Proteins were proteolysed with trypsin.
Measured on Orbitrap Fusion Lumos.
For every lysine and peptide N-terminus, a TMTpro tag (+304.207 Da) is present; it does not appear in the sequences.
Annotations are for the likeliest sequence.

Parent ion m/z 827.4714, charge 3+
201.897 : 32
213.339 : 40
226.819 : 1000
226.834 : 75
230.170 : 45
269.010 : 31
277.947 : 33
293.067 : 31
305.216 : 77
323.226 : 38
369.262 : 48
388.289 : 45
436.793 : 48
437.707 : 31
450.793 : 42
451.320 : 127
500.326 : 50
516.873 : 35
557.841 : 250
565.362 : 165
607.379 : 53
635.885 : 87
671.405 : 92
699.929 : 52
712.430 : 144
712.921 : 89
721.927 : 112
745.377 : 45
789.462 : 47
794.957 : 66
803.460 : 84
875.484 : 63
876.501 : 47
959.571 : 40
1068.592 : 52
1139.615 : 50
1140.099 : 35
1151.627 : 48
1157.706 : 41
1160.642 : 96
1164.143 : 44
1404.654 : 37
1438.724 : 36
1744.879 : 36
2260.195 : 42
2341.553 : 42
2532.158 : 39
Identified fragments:
557.841: b4(2+)
565.362: y2
712.430: y3
451.320: y1
721.927: b8(2+)
671.405: b7(2+)
712.921: b8-H2O(2+)
635.885: b6(2+)
803.460: b9(2+)
305.216: whole tag
607.379: b5(2+)
500.326: b3(2+)
369.262: b1(2+)
450.793: b2(2+)
Candidates:
#1 KYVDVGATYYFNK | 99%
Elemental formula: C99[13C]21H181N19[15N]6O30
Precursor mass error: -0.4 ppm
Backbone bonds with an ion: 12 of 12
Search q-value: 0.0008
Termini: one end was not made by the enzyme
Order not shown by the fragments: none